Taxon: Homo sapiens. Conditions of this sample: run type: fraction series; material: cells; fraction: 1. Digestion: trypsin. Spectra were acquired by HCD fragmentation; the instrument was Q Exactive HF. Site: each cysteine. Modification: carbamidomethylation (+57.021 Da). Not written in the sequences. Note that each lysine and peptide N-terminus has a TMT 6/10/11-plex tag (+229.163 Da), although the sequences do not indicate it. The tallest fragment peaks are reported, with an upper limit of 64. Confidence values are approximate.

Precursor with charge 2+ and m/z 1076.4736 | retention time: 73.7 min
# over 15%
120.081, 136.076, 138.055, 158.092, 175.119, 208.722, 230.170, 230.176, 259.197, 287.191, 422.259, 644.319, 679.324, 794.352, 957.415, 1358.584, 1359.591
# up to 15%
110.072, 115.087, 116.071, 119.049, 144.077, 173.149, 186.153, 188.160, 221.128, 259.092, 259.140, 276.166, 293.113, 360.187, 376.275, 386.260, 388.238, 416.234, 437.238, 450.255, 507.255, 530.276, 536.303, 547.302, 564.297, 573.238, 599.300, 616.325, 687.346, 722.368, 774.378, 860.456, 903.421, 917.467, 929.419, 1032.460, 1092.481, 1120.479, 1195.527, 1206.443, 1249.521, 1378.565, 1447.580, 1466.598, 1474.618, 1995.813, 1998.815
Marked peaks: 120.081 F immonium, 136.076 Y immonium, 158.092 y1-17, 175.119 y1, 230.170 whole tag, 259.092 int. EE, 259.140 y2-17, 259.197 a1, 276.166 y2, 287.191 b1, 293.113 int. YE, 360.187 y3-17, 422.259 a2, 450.255 b2, 507.255 y4-17, 536.303 a3, 564.297 b3, 679.324 b4, 687.346 y5, 774.378 y6, 794.352 b5, 903.421 y7, 929.419 a6, 957.415 b6, 1032.460 y8, 1092.481 a7, 1120.479 b7, 1195.527 y9, 1249.521 b8, 1358.584 y10, 1359.591 y10 isotope, 1378.565 b9, 1447.580 b10-18
Candidates:
#1 GYNDDYYEESYFTTR: 99%
Mods: only the fixed ones | Elemental formula: C94[13C]4H131N20[15N]O34 | Precursor error: +2.5 ppm | Bonds covered: 12 of 14 | Protein's organism: Homo sapiens | Neutral mass: 2150.933 Da